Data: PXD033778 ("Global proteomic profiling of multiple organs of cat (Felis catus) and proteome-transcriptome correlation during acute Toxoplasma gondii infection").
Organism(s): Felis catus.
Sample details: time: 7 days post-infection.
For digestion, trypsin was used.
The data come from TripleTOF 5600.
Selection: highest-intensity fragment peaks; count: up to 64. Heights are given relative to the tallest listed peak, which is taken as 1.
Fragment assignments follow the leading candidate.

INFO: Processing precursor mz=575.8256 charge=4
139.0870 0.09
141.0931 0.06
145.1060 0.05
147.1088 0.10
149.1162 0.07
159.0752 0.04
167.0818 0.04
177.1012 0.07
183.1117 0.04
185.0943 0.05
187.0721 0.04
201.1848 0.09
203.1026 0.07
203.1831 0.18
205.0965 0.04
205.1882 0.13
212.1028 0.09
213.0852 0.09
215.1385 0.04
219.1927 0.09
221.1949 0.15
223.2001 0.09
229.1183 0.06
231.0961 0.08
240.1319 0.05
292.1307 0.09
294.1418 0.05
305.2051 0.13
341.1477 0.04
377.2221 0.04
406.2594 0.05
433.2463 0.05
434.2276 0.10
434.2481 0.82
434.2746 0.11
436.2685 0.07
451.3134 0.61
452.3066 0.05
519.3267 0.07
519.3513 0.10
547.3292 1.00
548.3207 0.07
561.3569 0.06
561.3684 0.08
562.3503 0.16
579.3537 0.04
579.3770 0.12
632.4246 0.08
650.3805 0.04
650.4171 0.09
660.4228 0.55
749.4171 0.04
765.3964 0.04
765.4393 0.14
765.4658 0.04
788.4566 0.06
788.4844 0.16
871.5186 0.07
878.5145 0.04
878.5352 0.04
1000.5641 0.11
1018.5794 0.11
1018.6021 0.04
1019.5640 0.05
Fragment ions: y1 +K(itraq8) = 451.3134, y2 +Q = 579.3770, y3 +A = 650.4171, y4 +D = 765.4393, y5 +L = 878.5145, b1 +(itraq8)-E = 434.2481, b2 +L = 547.3292, b3 +L = 660.4228, b4 +Q = 788.4844, b6 +TE = 1018.5794, y2-H2O = 561.3684, y2-NH3 = 562.3503, b5-H2O = 871.5186, b6-H2O = 1000.5641, a1 = 406.2594, a2 = 519.3513, a3 = 632.4246, internal-DA-CO = 159.0752, internal-GF-CO = 177.1012, internal-DA = 187.0721, internal-TE-CO = 203.1026, internal-GF = 205.0965, internal-TE-H2O = 213.0852, internal-LD = 229.1183, internal-TE = 231.0961, internal-SGF = 292.1307
Best candidate: (itraq8)-ELLQTELSGFLDAQK(itraq8)
Estimated probability: 0.99
Modifications: an iTRAQ 8-plex tag on the N-terminus and an iTRAQ 8-plex tag on K15
Elemental formula: C89[13C]14H170N24[15N]2O32
Mass error: -6.6 ppm
Matched intensity: 65%
From protein: Protein S100-A1 (S100A1, A0ABI7WT76)
Location: 196-210
Order not fixed by the main ion series: T5-E6, L7-F10